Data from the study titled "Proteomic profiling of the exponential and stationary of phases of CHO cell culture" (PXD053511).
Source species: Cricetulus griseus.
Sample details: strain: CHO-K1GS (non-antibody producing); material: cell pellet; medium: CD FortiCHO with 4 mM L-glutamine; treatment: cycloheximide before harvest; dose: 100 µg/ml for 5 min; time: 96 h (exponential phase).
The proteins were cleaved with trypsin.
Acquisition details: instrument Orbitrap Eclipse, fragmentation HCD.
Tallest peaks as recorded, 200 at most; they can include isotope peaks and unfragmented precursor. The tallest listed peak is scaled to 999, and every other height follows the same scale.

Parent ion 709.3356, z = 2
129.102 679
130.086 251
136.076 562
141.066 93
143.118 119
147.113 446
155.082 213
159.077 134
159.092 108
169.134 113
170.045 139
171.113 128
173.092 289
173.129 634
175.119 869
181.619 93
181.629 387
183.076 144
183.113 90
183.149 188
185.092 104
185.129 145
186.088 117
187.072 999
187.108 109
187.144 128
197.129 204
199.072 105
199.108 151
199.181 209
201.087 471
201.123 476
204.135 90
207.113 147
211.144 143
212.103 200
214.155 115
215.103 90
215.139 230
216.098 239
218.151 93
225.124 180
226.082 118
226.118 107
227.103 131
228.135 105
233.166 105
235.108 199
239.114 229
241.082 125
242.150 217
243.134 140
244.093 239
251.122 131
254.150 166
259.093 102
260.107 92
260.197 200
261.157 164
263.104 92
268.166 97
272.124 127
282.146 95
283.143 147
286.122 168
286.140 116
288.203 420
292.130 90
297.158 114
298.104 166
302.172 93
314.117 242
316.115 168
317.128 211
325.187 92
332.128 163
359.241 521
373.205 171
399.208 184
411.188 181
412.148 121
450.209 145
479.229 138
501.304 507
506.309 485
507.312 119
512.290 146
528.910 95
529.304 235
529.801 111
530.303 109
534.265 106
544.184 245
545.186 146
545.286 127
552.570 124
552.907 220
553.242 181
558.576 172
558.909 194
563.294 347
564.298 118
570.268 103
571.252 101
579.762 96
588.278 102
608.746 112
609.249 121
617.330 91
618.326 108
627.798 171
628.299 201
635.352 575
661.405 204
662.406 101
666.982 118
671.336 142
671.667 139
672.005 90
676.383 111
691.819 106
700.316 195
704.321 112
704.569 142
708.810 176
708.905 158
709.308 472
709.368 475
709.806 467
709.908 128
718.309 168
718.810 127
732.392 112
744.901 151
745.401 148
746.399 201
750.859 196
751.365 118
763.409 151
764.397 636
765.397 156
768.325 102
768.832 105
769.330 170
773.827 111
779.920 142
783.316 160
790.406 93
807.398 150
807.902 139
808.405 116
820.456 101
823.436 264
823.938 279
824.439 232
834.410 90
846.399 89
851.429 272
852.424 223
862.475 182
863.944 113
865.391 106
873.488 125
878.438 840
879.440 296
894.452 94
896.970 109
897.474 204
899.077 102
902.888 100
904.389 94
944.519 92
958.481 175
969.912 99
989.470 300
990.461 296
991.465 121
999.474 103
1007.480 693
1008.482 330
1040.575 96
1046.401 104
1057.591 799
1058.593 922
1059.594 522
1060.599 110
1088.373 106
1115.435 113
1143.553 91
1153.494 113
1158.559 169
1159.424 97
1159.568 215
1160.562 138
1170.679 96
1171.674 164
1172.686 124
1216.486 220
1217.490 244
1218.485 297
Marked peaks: 175.119 y1, 288.203 y2, 359.241 y3, 506.309 y4, 635.352 y5, 764.397 y6, 878.438 y7, 1007.480 y8, 225.124 b2, 282.146 b3, 411.188 b4, 783.316 b7, 618.326 y5-NH3, 989.470 y8-H2O, 990.461 y8-NH3, 207.113 b2-H2O, 197.129 a2, 254.150 a3, 298.104 int GEE-H2O, 316.115 int GEE, 507.312 y4 isotope, 765.397 y6 isotope, 879.440 y7 isotope, 991.465 y8-NH3 isotope, 1008.482 y8 isotope
Proposed peptide: (pyro)-QLGEENEEFALR (99%)
Mods: cyclisation to pyroglutamate on the N-terminus | Molecular formula: C61H92N16O23 | Share of listed intensity explained: 20% | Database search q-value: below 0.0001 | From protein: Lipid droplet-regulating VLDL assembly factor AUP1 (Aup1, A0A8C2QH76) | Residues: 261-272 | Protein's organism: Cricetulus griseus | Neutral mass: 1416.657 Da